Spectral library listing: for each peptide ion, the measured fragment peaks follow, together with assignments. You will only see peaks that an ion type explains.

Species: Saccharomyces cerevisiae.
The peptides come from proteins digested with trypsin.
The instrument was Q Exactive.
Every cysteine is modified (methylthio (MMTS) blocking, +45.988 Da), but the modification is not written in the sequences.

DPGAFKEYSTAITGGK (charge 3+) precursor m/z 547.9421
120.08=100 = immonium F
129.10=22 = y1-H2O
130.09=3 = y1-NH3
136.08=11 = immonium Y
147.11=5 = y1
185.09=10 = a2
186.12=13 = y2-H2O
204.13=21 = y2
213.09=4 = b2
226.12=5 = int. PGA
261.15=5 = y3
270.11=5 = b3
475.29=8 = y5
546.32=7 = y6
647.37=6 = y7
897.46=4 = y9
1026.50=5 = y10
Conf.: confident

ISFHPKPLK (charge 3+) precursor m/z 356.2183
74.06=2 = y1^2+
84.08=13 = immonium K-NH3
86.10=100 = immonium L/I
110.07=43 = immonium H
120.08=4 = immonium F
129.10=19 = y1-H2O
130.09=9 = y1-NH3
147.11=14 = y1
173.13=5 = a2
183.15=3 = int. PL-CO
201.12=2 = b2
211.14=4 = int. PL
226.15=6 = int. PK
257.14=2 = int. FH-CO
260.20=4 = y2
285.13=8 = int. FH
339.24=6 = y3-H2O
354.15=15 = int. SFH-H2O
360.23=14 = y6^2+
372.17=17 = int. SFH
436.29=3 = int. PKPL
477.28=11 = y8^2+
485.34=4 = y4
582.39=32 = y5
719.45=4 = y6
807.44=3 = b7
Conf.: confident

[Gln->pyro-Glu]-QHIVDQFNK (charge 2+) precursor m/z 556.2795
84.04=6 = a1
84.08=19 = immonium K-NH3
86.10=39 = immonium L/I
87.06=6 = immonium N
101.07=3 = immonium Q
110.07=9 = immonium H
120.08=29 = immonium F
129.10=32 = y1-H2O
130.09=7 = y1-NH3
147.11=15 = y1
213.16=3 = int. IV
221.10=33 = a2
244.09=6 = int. DQ
244.13=3 = y2-NH3
249.10=100 = b2
261.15=14 = y2
334.19=4 = a3
343.16=2 = int. VDQ
362.18=37 = b3
408.22=8 = y3
433.25=7 = a4
461.25=10 = b4
518.27=3 = y4-H2O
519.25=7 = y4-NH3
536.28=3 = y4
576.27=13 = b5
651.30=15 = y5
704.33=8 = b6
750.38=26 = y6
863.46=14 = y7
Conf.: confident

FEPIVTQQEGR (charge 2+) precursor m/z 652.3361
101.07=15 = immonium Q
102.06=2 = immonium E
120.08=36 = immonium F
158.09=3 = y1-NH3
173.13=4 = int. VT-CO
175.12=38 = y1
183.11=4 = int. VT-H2O
183.15=76 = int. PI-CO
201.12=4 = int. VT
211.14=59 = int. PI
232.14=11 = y2
249.12=46 = a2
257.12=9 = int. QQ
277.12=21 = b2
310.21=20 = int. PIV
489.24=10 = y4
514.28=29 = y9^2+
600.28=4 = y5-NH3
617.30=12 = y5
718.35=79 = y6
817.42=100 = y7
930.50=17 = y8
1027.55=65 = y9
Conf.: confident

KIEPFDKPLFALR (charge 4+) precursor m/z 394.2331
120.08=100 = immonium F
158.09=5 = y1-NH3
175.12=27 = y1
224.18=3 = b2-H2O
271.18=3 = y2-NH3
288.20=26 = y2
353.22=4 = b3-H2O
359.24=44 = y3
371.23=11 = b3
468.28=10 = b4
488.25=3 = int. PFDK
506.31=16 = y4
619.40=3 = y5
698.38=5 = int. PFDKPL
716.44=23 = y6
Conf.: confident

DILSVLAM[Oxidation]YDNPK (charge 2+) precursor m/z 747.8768
129.10=22 = y1-H2O
130.09=7 = y1-NH3
136.08=43 = immonium Y
147.11=12 = y1
157.13=8 = int. LA-CO
185.13=11 = int. LA
187.11=6 = int. SV
201.12=100 = a2
212.10=6 = int. NP
226.15=6 = y2-H2O
229.12=81 = b2
244.17=23 = y2
282.18=17 = int. LSV-H2O
300.19=7 = int. LSV
324.19=6 = b3-H2O
332.16=4 = int. LAM[Oxidation]
341.18=5 = y3-NH3
342.20=19 = b3
358.21=19 = y3
411.22=53 = b4-H2O
429.24=13 = b4
473.23=10 = y4
510.29=18 = b5-H2O
636.29=16 = y5
719.34=12 = y6-CH4SO
783.33=19 = y6
790.37=33 = y7-CH4SO
854.37=43 = y7
903.46=39 = y8-CH4SO
967.45=47 = y8
1002.53=12 = y9-CH4SO
1066.51=11 = y9
1153.56=27 = y10
1266.63=5 = y11
Conf.: confident